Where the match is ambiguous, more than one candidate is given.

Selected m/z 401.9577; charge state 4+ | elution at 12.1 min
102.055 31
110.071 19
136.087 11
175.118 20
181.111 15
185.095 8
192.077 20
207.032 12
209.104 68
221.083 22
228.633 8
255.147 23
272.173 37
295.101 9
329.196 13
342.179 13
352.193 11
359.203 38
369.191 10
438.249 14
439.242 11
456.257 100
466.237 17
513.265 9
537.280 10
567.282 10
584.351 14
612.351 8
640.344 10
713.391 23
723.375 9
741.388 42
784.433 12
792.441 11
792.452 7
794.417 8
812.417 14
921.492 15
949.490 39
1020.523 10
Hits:
1. AHTARPSVEAEPSPR: 99%
Intensity explained: 64% | Species: Oryctolagus cuniculus | Neutral mass: 1603.802 Da | Order taken from the database: A1-H2, T3-R5, P6-E9
Peak identities: 102.055 [immonium E], 110.071 [immonium H], 175.118 [y1], 181.111 [a2], 209.104 [b2], 228.633 [y4++], 255.147 [y2-NH3], 272.173 [y2], 329.196 [int TAR], 342.179 [y3-NH3], 359.203 [y3], 438.249 [y4-H2O], 456.257 [y4], 466.237 [y13+++], 537.280 [b5], 567.282 [y5-H2O], 921.492 [a9], 949.490 [b9], 1020.523 [b10]

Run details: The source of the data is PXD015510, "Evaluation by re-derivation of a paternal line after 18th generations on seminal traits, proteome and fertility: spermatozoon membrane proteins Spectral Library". The material is from Oryctolagus cuniculus cuniculus. Protease: trypsin. The data come from TripleTOF 5600.